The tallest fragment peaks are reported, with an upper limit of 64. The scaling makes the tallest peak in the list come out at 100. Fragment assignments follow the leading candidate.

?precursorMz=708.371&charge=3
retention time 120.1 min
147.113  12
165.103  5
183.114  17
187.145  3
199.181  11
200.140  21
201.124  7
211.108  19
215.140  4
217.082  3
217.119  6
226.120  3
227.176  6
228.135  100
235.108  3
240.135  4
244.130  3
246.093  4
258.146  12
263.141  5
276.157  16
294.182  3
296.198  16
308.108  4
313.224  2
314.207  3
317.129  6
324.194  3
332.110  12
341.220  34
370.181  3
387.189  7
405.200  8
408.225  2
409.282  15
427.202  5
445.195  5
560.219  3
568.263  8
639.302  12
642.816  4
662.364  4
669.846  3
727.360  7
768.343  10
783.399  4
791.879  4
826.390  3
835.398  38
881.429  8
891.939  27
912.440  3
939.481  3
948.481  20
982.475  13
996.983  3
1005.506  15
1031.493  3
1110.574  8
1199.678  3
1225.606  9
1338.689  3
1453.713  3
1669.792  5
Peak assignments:
  147.113 y1
  276.157 y2
  405.200 y3
  568.263 y4
  639.302 y5
  768.343 y6
  881.429 y7
  982.475 y8
  1110.574 y9
  1225.606 y10
  1338.689 y11
  669.846 y11²⁺
  1453.713 y12
  727.360 y12²⁺
  791.879 y13²⁺
  1669.792 y14
  835.398 y14²⁺
  891.939 y15²⁺
  948.481 y16²⁺
  1005.506 y17²⁺
  228.135 b2
  341.220 b3
  258.146 y2-H2O
  387.189 y3-H2O
  826.390 y14-H2O²⁺
  939.481 y16-H2O²⁺
  996.983 y17-NH3²⁺
  211.108 b2-NH3
  324.194 b3-NH3
  200.140 a2
  313.224 a3
  183.114 int(LS-H2O)
  187.145 int(TL-CO)
  199.181 int(LL-CO)
  201.124 int(LS)
  215.140 int(TL)
  217.082 int(SE)
  227.176 int(LL)
  235.108 int(AY)
  244.130 int(DK)
  296.198 int(LLS-H2O)
  314.207 int(LLS)
  332.110 int(SED)
  445.195 int(LSED)
Putative peptide: INLLSEDLDKTLEAYEEK (confidence 0.99)
Mods: none
Elemental formula: C93H151N21O35
Theoretical neutral mass: 2122.0681 Da
Explained intensity: 85%
Cleavages seen: 17 of 17
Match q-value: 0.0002
From protein: Tropomyosin (NEMVEDRAFT_v1g109978, A7S9G3)
Residues: 50-67
Organism: Nematostella vectensis
Measured neutral mass: 2122.091 Da
Residues the ladder does not order: none

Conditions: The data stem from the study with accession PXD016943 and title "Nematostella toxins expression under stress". Sample from Nematostella vectensis. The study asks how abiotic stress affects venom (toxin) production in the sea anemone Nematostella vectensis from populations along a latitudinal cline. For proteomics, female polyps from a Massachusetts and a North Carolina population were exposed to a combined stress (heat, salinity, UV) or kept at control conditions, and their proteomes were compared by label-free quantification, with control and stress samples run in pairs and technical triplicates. Sample details: material: whole polyps (3 females pooled); strain: North Carolina population; treatment: control (20 °C, normal conditions). The peptides result from digestion with trypsin. Instrument: Q Exactive (fragmentation by HCD).